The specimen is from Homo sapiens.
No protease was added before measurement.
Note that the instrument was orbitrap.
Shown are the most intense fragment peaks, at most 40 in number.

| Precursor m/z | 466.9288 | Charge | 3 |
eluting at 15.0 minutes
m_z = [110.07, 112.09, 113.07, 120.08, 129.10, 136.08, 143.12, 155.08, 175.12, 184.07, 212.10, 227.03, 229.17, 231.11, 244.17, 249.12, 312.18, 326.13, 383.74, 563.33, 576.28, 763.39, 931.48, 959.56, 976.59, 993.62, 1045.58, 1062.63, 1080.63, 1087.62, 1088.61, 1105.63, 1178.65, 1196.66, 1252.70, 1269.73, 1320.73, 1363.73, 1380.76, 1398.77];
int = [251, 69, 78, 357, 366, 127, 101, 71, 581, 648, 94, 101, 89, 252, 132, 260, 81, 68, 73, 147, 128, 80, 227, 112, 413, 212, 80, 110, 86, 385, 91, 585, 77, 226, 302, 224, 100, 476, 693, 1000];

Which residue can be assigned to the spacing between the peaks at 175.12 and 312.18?
For a gap of 137.06, the match is histidine (H), with residue mass 137.06.

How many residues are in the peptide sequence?
Its length is 11 residues.

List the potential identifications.
- EFEARGKLRHR (99%)

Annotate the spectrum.
110.07 H immonium | 112.09 R-NH3 immonium | 120.08 F immonium | 175.12 y1 | 249.12 a2 | 312.18 y2 | 383.74 y6++ | 976.59 y8-NH3 | 993.62 y8 | 1105.63 y9-NH3 | 1252.70 y10-NH3 | 1269.73 y10 | 1398.77 parent